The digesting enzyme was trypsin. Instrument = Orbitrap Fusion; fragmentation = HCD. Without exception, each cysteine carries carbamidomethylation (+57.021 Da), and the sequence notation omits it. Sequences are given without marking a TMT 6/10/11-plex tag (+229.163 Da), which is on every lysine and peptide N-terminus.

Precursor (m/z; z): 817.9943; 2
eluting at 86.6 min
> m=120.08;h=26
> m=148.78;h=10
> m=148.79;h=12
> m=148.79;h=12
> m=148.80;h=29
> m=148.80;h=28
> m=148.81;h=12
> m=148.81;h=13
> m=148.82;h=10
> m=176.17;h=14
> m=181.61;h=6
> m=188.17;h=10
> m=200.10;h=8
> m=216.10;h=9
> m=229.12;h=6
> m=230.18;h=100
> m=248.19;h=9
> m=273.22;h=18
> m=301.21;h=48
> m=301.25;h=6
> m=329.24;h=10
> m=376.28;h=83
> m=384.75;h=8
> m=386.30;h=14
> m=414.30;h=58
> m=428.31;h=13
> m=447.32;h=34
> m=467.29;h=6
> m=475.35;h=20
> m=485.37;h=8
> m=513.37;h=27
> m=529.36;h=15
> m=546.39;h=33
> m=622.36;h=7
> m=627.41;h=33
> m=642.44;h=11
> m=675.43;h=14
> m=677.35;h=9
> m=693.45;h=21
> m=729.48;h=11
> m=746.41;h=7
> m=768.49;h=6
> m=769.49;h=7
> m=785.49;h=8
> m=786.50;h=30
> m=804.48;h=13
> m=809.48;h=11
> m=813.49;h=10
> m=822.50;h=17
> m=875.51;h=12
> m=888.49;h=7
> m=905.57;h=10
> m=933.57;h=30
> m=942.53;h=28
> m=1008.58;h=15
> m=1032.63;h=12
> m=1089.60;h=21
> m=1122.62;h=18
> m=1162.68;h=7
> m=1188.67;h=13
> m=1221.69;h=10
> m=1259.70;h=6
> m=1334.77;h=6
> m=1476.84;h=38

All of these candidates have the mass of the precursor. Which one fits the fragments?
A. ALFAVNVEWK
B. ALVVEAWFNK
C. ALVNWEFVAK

C fits best. Matched b and y ions stand at 6 for A, 8 for B and 18 for C.

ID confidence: near certain, 99%
Ion assignments:
376.28	y1
414.30	b2
301.21	b1
447.32	y2
627.41	b4
546.39	y3
942.53	b6
513.37	b3
120.08	imm(F)
693.45	y4
1089.60	b7
1122.62	y7
273.22	a1
822.50	y5
529.36	y3-NH3
1008.58	y6
386.30	a2
804.48	y5-H2O
1188.67	b8
809.48	precursor-NH3²⁺
1221.69	y8
813.49	b5
785.49	a5
485.37	a3
1334.77	y9
1259.70	b9